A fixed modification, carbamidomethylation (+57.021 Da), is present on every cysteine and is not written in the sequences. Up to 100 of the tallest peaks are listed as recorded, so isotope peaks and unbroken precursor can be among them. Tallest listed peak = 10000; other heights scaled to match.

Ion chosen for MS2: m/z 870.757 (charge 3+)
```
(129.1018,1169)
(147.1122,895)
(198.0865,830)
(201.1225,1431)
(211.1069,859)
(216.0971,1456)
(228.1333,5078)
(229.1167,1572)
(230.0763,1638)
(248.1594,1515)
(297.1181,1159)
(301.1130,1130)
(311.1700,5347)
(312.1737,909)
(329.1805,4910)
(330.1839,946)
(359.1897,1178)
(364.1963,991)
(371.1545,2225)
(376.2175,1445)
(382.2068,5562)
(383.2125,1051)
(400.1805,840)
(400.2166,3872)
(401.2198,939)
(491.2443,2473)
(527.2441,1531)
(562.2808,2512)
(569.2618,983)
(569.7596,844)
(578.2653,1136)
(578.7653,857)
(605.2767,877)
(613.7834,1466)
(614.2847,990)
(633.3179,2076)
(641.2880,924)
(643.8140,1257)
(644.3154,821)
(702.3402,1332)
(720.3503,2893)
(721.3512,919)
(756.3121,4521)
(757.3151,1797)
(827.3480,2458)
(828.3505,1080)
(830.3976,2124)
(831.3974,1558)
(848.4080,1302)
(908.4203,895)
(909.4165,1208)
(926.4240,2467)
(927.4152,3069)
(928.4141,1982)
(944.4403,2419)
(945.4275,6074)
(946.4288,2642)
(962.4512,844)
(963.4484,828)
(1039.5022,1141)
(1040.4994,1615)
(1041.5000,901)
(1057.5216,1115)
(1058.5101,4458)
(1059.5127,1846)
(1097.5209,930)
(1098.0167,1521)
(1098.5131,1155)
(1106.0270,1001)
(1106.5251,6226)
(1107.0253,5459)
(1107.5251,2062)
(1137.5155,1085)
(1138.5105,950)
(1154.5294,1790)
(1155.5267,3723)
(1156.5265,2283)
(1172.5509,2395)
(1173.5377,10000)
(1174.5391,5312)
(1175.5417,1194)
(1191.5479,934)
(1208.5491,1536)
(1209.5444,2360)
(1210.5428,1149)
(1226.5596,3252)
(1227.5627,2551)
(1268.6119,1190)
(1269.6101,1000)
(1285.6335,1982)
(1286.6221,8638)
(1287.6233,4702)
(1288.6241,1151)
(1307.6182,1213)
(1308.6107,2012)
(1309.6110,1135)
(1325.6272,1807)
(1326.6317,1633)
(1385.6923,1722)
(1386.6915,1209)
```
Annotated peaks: nothing assigned
Candidates: no reliable match
Observed mass: 2609.249 Da

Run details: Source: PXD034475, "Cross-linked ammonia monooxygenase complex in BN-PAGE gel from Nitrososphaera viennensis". This sample is of Nitrososphaera viennensis EN76 origin. Experimental condition: strain: EN76; material: membrane protein complex (ammonia monooxygenase band); treatment: DSSO cross-linking; medium: freshwater medium with ammonium chloride and pyruvate, continuous culture; extract: DDM membrane extract, BN-PAGE band 7. Digest: trypsin. MS instrument: Q Exactive HF | fragmentation: HCD.